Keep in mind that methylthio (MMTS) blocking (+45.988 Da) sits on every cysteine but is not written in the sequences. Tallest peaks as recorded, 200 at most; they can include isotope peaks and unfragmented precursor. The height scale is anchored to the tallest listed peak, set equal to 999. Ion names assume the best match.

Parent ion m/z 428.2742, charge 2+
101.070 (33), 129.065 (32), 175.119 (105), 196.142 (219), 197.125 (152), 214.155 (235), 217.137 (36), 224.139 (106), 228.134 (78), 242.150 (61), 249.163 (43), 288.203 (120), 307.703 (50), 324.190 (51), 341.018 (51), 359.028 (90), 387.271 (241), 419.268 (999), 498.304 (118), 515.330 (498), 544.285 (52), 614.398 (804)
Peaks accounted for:
419.268,precursor-H2O++
614.398,y5
515.330,y4
387.271,y3
214.155,a2
288.203,y2
498.304,y4-NH3
224.139,b2-H2O
175.119,y1
228.134,int VQ
242.150,b2
324.190,b3-NH3
307.703,y5++
101.070,a1
First choice: QIVQVLR [0.85]
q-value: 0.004
Neutral mass: 854.534 Da
Order taken from the database: Q1-I2

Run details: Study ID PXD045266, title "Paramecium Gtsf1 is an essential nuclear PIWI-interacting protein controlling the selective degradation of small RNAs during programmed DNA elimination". organism=Paramecium triaurelia. The sample: strain: 51; material: whole cells; time: about 1.5 h before onset of autogamy; extract: anti-FLAG immunoprecipitation. The digest was prepared with trypsin. The spectra were recorded on LTQ Orbitrap Elite.